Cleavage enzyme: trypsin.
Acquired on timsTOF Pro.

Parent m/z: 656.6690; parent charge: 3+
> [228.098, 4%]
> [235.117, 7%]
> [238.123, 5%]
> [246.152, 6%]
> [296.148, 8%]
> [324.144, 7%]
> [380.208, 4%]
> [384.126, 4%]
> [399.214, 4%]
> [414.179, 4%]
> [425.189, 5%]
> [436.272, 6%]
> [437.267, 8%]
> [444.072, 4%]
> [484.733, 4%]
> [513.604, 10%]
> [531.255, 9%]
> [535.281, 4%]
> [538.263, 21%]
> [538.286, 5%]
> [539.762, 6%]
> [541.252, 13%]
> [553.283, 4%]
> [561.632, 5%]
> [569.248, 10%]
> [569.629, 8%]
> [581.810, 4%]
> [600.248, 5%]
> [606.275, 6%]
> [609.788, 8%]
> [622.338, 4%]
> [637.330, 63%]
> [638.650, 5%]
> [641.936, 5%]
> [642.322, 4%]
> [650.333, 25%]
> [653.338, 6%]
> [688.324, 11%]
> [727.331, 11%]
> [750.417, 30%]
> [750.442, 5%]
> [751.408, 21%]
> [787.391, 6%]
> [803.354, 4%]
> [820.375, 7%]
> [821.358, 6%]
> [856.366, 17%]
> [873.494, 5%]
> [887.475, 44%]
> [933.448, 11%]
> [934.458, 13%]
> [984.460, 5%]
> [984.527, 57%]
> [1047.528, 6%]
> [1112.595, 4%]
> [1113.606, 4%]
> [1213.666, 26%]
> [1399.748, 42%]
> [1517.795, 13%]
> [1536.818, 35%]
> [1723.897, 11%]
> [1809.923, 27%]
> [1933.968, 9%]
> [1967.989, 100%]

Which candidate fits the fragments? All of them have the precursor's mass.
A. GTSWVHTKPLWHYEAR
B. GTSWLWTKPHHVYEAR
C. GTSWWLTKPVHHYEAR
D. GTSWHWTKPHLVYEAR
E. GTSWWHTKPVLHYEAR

Answer D: GTSWHWTKPHLVYEAR. Matched b and y ion counts: 5 for A, 5 for B, 4 for C, 14 for D and 9 for E.

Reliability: 99%
What each peak is: b3-H2O = 228.098, int. PH = 235.117, y2 = 246.152, int. WH-CO = 296.148, int. WH = 324.144, b4-H2O = 414.179, y4 = 538.263, a5 = 541.252, b5 = 569.248, b10^2 = 609.788, y5 = 637.330, y6 = 750.417, b7 = 856.366, y7 = 887.475, b8 = 984.460, y8 = 984.527, y10 = 1213.666, y11 = 1399.748, y12 = 1536.818, y14 = 1809.923, precursor = 1967.989